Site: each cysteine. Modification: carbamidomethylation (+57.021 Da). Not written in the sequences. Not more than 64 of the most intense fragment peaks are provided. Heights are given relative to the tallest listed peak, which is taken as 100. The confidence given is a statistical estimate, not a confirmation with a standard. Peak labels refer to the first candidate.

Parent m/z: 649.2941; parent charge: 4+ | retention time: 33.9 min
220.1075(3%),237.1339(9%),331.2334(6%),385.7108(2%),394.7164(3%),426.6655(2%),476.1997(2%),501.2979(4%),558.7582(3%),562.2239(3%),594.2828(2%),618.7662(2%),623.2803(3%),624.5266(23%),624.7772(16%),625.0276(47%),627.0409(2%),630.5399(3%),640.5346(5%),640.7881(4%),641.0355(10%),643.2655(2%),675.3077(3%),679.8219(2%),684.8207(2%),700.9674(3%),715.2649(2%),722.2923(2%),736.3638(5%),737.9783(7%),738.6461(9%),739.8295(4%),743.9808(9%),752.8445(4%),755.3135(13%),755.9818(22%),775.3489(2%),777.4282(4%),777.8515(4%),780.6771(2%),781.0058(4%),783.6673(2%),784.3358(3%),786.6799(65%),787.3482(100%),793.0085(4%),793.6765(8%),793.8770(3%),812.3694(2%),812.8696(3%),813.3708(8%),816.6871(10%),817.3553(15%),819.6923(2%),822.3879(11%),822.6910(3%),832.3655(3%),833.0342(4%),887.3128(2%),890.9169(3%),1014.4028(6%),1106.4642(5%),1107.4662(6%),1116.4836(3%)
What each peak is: y3 331.2334 | y7++ 394.7164 | y10++ 558.7582 | y11++ 623.2803 | y12++ 679.8219 | y13++ 736.3638 | y14++ 793.8770 | y15++ 822.3879 | y16++ 890.9169 | y16+++ 594.2828 | y18+++ 700.9674 | y19+++ 743.9808 | y20+++ 786.6799 | y21+++ 832.3655 | y21++++ 624.5266 | b2 237.1339 | b7++ 476.1997 | b9++ 562.2239 | b10++ 618.7662 | b11++ 675.3077 | b12++ 739.8295 | b19+++ 755.3135 | b20+++ 793.0085 | b21+++ 816.6871 | y7-H2O++ 385.7108 | y19-H2O++ 1106.4642 | y21++++ M+1 624.7772 | y21++++ M+2 625.0276
Candidate peptides:
  VHKECCHGDLLECAD[-18.0106]DRADLAK (0.30)
  VHKECCHGDLLECADDRAD[-18.0106]LAK (0.30)
  VHKECCHGDLLECADD[-18.0106]RADLAK (0.30)
Protein: Albumin (ALB, P02769); Protein positions: 264-285; Measured neutral mass: 2593.147 Da

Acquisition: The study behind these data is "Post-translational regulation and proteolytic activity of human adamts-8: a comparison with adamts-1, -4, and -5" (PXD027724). Species of origin: Homo sapiens. Experimental condition: material: recombinant osteopontin in vitro digest; treatment: ADAMTS8 digestion. The peptides come from proteins digested with trypsin. Spectra from Orbitrap Fusion Lumos, fragmentation method CID.